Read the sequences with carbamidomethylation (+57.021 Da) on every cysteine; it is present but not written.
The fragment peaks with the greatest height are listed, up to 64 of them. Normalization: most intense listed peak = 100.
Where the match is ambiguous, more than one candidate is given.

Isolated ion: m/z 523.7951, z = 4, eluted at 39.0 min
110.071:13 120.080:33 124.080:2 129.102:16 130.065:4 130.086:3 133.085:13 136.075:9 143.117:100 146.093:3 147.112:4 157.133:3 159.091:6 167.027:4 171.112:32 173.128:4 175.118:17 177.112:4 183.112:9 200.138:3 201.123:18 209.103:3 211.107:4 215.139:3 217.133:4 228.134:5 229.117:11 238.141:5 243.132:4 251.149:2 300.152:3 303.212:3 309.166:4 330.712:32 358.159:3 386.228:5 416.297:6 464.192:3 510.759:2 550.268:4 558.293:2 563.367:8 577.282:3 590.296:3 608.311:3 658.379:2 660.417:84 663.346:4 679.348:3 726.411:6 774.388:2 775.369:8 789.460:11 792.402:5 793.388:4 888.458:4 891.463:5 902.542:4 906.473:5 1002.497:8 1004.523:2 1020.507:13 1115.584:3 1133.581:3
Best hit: AVEVEIHAGGLNLEPFLKR (99%)
Elemental formula: C95H154N26O27
Matched intensity: 70%
Protein match: Monocyte differentiation antigen CD14 (CD14, P08571)
Location: 54-72
Protein's organism: Homo sapiens
Order not shown by the fragments: A1-V2, V4-I6, H7-G9, G10-N12
Assignments:
mz,ion
110.071,immonium H
120.080,immonium F
143.117,a2
171.112,b2
175.118,y1
200.138,y3-NH3^2
201.123,int. VE-CO
209.103,int. HA
211.107,int. VE-H2O
215.139,int. EI-CO
228.134,int. LN
229.117,int. VE
243.132,int. EI
251.149,int. IH
300.152,b3
303.212,y2
330.712,y5^2
358.159,int. EVE
386.228,y6-H2O^2
416.297,y3
563.367,y4
660.417,y5
726.411,y13^2
789.460,y6
888.458,b9-H2O
902.542,y7
906.473,b9

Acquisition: The sample derives from Homo sapiens. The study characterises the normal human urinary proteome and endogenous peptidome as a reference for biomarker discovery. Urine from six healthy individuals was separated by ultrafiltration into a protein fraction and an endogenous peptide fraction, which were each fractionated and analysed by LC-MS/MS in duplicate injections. Experimental condition: material: urine; clinical group: healthy; extract: protein fraction (ultrafiltration retentate, digested); fraction: fraction 7-9; method: LC-MS/MS, Q Exactive. The fragments were produced by HCD.